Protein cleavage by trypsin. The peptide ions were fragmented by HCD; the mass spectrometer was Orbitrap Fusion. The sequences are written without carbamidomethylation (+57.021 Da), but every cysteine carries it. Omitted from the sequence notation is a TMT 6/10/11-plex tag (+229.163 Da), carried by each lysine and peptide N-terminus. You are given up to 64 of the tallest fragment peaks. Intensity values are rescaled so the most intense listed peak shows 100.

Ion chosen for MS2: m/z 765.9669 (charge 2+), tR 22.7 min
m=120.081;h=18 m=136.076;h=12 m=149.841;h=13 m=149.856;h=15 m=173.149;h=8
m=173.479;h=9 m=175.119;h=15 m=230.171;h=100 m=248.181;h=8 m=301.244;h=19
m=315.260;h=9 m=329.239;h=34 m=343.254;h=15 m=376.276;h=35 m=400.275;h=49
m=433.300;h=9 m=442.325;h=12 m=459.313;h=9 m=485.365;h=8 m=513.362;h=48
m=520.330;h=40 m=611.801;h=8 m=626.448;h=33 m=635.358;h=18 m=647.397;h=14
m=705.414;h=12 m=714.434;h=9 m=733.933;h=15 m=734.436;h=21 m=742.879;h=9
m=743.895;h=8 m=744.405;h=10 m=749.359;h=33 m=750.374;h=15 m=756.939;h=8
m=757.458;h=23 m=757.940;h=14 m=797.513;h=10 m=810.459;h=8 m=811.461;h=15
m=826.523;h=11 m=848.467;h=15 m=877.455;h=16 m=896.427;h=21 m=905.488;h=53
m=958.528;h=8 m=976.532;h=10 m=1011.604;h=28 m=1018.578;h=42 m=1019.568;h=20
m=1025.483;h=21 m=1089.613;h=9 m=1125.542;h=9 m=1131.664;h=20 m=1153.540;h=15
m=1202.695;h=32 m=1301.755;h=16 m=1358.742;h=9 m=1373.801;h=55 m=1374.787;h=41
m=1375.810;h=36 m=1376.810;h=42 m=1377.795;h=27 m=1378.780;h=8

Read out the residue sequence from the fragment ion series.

The neutral mass is 1529.919 Da for the 2+ precursor at m/z 765.9669.

The y series goes from the C-terminus, and its starting value is water plus a proton (19.018):
y1 376.276: +357.258 = K(+229.16)
y2 433.300: +57.024 = G
y3 520.330: +87.030 = S
y4 635.358: +115.028 = D
y5 734.436: +99.078 = V
y6 848.467: +114.031 = N
y7 905.488: +57.021 = G
y8 1018.578: +113.090 = L/I
y9 1131.664: +113.086 = L/I
y10 1202.695: +71.031 = A
Subtract the last y ion from the whole peptide (MH+): 328.23 = V with the terminal +229.16

Here is the b series, read from the N-terminus and starting from a proton (1.007):
b1 329.239: +328.232 = V with the terminal +229.16
b2 400.275: +71.036 = A
b3 513.362: +113.087 = L/I
b4 626.448: +113.086 = L/I
b6 797.513: +171.065 = maybe G + N; order not shown
b8 1011.604: +214.091 = maybe D + V; order not shown
The whole peptide (MH+ - H2O) lies 501.31 above the last b ion, matching a gap of unknown composition

The peptide that matches is VAIIGNVDSGK, with a calculated mass of 1529.918 Da. These steps cannot tell L from I.

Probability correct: 99%
Peaks accounted for:
cleaved tag	230.171
a1	301.244
b1	329.239
y1	376.276
b2	400.275
y2	433.300
a3	485.365
b3	513.362
y3	520.330
b4	626.448
y4	635.358
y5	734.436
precursor-NH3^2+	757.458
b6	797.513
y6	848.467
y7	905.488
b8	1011.604
y8	1018.578
y9	1131.664
y10	1202.695